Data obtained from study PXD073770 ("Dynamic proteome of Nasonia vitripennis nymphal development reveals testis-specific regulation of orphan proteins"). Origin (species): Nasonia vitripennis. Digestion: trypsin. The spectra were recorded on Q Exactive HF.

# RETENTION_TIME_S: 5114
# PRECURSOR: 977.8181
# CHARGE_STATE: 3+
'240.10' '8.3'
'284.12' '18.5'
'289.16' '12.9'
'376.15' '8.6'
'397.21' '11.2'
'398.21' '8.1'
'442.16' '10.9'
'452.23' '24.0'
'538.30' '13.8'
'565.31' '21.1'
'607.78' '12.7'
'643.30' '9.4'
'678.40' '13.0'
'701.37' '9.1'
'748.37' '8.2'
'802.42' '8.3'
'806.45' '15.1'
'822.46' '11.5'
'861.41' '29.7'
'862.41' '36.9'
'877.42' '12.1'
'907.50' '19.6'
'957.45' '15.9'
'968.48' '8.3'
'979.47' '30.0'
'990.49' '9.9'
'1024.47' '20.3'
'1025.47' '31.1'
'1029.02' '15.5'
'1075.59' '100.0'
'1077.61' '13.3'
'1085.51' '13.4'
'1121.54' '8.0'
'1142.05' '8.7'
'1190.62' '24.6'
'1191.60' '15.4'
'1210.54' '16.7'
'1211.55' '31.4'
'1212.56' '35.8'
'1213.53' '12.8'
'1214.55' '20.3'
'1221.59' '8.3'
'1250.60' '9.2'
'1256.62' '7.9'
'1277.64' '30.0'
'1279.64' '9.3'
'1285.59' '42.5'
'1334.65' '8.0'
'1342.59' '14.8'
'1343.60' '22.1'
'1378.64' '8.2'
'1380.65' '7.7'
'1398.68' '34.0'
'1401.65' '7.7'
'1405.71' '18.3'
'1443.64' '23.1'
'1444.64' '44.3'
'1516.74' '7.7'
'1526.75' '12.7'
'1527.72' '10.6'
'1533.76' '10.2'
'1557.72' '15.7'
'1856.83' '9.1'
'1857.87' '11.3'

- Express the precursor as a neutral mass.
  2930.432 Da, i.e. (m/z − 1.00728) × 3.

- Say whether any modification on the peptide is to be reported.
  Yes. On the peptide: oxidation on M3.

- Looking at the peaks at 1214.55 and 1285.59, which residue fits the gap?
  The two peaks differ by 71.04; this matches alanine (A), residue mass 71.04.

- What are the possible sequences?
  DLM[+15.9949]LMSHLQEAIQQSDPATQILYNR, probability 95%

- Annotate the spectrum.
  284.12 internal DPA, 289.16 y2, 376.15 b3, 398.21 internal PATQ, 452.23 y3, 538.30 y9++, 565.31 y4, 607.78 b10++, 643.30 b11++, 678.40 y5, 806.45 y6, 862.41 b15-H2O++, 907.50 y7, 957.45 b8, 1075.59 y9, 1085.51 b9, 1190.62 y10, 1214.55 b10, 1221.59 b11-CH4SO, 1277.64 y11, 1285.59 b11, 1380.65 b12-H2O, 1398.68 b12, 1405.71 y12, 1516.74 y13-NH3, 1526.75 b13, 1533.76 y13, 1856.83 b16

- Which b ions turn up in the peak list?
  b3, b8, b9, b10, b11, b12, b13 and b16.